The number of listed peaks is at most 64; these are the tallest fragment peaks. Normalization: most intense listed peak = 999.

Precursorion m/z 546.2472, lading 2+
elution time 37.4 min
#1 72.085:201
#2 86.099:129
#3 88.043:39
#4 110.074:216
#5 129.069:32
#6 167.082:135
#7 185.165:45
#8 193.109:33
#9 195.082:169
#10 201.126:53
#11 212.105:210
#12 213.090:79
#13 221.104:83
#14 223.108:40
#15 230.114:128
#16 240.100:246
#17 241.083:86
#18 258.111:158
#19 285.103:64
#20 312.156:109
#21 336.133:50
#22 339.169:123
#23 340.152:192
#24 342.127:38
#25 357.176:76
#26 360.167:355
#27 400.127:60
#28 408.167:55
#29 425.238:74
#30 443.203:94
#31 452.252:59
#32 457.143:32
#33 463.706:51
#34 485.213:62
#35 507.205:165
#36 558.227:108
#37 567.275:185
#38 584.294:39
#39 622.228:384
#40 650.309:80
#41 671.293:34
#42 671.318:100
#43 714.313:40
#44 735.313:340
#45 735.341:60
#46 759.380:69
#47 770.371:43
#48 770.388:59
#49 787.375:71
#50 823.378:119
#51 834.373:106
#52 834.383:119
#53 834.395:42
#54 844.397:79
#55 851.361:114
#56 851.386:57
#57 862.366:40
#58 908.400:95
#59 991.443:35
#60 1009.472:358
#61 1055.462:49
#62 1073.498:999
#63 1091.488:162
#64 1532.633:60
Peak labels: 223.108 (y2+); 230.114 (a2+); 240.100 (b2-H2O+); 241.083 (b2-NH3+); 258.111 (b2+); 285.103 (internal M[Oxidation]H); 339.169 (b3-H2O+); 340.152 (b3-NH3+); 357.176 (b3+); 360.167 (y3+); 400.127 (internal DM[Oxidation]H); 443.203 (y4-CH4SO+); 452.252 (b4-H2O+); 463.706 (b8++); 507.205 (y4+); 558.227 (y5-CH4SO+); 567.275 (b5-H2O+); 622.228 (y5+); 671.318 (y6-CH4SO+); 714.313 (b6-H2O+); 735.313 (y6+); 770.388 (y7-CH4SO+); 834.383 (y7+); 908.400 (b8-H2O+); 1091.488 (p+)
Candidates:
1. QEVLDM[Oxidation]HGF (99%)
Share of listed intensity explained: 45% | Backbone bonds with an ion: 7 of 8 | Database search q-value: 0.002 | Species: Homo sapiens | Order taken from the database: Q1-E2

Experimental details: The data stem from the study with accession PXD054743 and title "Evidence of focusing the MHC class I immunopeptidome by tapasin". This one is from Homo sapiens. Recorded for this sample: strain: LCL 721.220; material: B-lymphoblast cell line; genotype: HLA-B*44:02 with tapasin; extract: MHC class I immunoaffinity purified peptides, acid eluted; fraction: 1. Protease treatment was omitted before the peptides were measured. Instrument: TripleTOF 5600.